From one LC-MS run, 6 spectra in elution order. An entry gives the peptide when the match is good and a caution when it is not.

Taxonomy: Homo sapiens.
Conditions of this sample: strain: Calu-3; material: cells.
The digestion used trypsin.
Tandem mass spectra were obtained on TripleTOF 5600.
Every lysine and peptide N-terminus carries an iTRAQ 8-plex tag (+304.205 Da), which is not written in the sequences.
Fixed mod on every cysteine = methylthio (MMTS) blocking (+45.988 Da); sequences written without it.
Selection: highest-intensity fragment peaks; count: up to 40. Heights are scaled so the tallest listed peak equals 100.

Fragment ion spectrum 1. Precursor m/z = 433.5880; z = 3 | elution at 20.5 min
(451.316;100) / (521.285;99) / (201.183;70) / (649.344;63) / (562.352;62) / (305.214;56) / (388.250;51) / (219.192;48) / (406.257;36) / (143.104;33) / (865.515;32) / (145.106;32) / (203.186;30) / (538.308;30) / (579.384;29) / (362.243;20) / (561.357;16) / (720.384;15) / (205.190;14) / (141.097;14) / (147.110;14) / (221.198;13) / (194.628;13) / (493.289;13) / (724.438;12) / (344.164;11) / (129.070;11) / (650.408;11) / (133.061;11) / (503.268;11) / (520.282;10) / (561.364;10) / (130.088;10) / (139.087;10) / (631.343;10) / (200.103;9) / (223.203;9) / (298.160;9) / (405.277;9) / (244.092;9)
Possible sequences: no peptide assigned

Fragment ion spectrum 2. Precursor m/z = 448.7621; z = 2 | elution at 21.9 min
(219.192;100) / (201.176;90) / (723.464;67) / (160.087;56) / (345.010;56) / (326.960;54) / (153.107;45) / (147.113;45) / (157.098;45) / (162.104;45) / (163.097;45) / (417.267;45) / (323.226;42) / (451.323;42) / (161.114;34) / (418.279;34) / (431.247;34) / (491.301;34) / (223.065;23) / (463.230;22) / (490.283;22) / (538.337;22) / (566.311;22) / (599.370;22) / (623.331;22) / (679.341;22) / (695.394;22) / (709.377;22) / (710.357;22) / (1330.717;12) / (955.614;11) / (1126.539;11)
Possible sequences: no peptide assigned

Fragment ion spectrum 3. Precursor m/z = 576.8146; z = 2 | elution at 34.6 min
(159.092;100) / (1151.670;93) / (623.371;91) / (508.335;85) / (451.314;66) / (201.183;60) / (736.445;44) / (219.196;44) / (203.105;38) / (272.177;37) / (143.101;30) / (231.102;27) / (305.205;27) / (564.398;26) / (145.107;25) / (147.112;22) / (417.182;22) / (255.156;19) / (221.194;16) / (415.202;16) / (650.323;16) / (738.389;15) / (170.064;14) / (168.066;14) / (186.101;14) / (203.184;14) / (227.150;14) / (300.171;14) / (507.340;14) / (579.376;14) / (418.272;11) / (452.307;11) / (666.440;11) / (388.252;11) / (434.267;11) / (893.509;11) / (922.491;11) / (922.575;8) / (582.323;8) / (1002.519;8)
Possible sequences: no confident match

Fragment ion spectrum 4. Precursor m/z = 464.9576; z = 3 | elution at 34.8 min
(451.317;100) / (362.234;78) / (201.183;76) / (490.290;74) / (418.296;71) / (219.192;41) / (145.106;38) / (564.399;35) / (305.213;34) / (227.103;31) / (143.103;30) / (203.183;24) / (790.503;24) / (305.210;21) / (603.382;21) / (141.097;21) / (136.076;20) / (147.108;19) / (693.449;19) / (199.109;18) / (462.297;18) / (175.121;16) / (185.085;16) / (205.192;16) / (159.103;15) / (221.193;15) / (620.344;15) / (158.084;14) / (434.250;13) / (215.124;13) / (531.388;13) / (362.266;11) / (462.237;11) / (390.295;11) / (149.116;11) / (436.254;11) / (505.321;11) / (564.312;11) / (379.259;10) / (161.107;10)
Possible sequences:
  GQIPEIK: very likely, 90%
Chemical formula: C49[13C]14H109N15[15N]2O17
Intensity explained: 38%
Organism: Homo sapiens
Labelled peaks:
- whole tag, 305.213
- b1, 362.234
- y1, 451.317
- a2, 462.297
- b2, 490.290
- y2, 564.399
- b3, 603.382
- y3, 693.449
- y4, 790.503

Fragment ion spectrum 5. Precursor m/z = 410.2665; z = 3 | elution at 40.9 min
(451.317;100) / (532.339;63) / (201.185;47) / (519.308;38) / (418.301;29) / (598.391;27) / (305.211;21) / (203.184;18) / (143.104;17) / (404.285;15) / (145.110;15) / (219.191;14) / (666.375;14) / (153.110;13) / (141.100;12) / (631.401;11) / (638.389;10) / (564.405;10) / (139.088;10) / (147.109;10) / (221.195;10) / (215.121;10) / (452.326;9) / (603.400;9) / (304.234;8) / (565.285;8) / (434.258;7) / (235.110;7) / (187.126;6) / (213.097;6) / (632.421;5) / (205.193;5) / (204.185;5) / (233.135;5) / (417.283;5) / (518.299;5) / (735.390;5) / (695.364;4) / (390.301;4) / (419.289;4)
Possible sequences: no confident match

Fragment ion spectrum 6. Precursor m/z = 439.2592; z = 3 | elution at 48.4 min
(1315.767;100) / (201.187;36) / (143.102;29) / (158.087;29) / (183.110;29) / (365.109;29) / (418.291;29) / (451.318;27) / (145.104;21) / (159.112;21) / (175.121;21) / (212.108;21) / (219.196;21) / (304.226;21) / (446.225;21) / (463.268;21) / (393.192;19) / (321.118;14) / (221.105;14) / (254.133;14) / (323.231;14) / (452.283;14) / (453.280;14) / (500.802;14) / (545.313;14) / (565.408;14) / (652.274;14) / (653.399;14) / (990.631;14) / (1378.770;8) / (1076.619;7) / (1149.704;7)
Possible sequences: no reliable match